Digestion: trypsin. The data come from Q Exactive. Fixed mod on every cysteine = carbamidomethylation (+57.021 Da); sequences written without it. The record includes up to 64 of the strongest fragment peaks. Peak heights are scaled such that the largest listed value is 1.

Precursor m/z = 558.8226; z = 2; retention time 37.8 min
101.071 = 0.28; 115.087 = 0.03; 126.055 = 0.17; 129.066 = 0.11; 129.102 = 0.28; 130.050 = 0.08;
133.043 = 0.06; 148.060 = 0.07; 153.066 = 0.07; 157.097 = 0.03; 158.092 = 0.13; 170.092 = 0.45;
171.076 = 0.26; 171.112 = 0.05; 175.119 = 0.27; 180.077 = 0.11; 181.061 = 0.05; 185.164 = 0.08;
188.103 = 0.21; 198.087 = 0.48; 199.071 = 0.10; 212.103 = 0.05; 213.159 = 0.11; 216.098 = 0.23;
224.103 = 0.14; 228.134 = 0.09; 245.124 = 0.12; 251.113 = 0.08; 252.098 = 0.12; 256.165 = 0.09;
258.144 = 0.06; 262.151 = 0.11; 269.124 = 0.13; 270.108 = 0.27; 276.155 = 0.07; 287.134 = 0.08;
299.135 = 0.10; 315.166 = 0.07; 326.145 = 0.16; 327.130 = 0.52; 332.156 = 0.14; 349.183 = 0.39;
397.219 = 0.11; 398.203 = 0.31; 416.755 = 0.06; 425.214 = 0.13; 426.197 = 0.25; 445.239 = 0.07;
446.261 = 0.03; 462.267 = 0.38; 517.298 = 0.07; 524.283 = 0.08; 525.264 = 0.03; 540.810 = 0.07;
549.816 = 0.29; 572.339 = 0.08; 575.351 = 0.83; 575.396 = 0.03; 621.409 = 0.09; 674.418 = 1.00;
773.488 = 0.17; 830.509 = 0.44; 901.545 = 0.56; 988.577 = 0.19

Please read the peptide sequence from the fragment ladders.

The precursor has m/z 558.8226 and charge 2+, which gives a neutral mass of 1115.631 Da.

We read the y series from the C-terminus, starting from water plus a proton (19.018):
y1 175.119: +156.101 = R
y2 262.151: +87.032 = S
y3 349.183: +87.032 = S
y4 462.267: +113.084 = L/I
y5 575.351: +113.084 = L/I
y6 674.418: +99.067 = V
y7 773.488: +99.070 = V
y8 830.509: +57.021 = G
y9 901.545: +71.036 = A
y10 988.577: +87.032 = S
Subtract the last y ion from the whole peptide (MH+): 128.06 = Q

b series, read from the N-terminus, beginning at a proton (1.007):
b2 216.098: +215.091 = possibly N + T, or Q + S
b3 287.134: +71.036 = A

The match is QSAGVVLISSR (calculated mass 1115.630 Da). Telling L from I takes more than these masses.

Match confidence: 99%
Ions assigned:
mz,ion
175.119,y(1)
262.151,y(2)
349.183,y(3)
462.267,y(4)
575.351,y(5)
674.418,y(6)
773.488,y(7)
830.509,y(8)
901.545,y(9)
988.577,y(10)
216.098,b(2)
287.134,b(3)
158.092,y(1)-NH3
245.124,y(2)-NH3
332.156,y(3)-NH3
445.239,y(4)-NH3
198.087,b(2)-H2O
199.071,b(2)-NH3
269.124,b(3)-H2O
270.108,b(3)-NH3
326.145,b(4)-H2O
327.130,b(4)-NH3
425.214,b(5)-H2O
426.197,b(5)-NH3
524.283,b(6)-H2O
525.264,b(6)-NH3
101.071,a(1)
188.103,a(2)
549.816,parent-H2O^2
129.066,internal-AG
129.102,internal-GV-CO
157.097,internal-GV
185.164,internal-VL-CO
213.159,internal-VL
228.134,internal-AGV
256.165,internal-GVV
315.166,internal-SAGV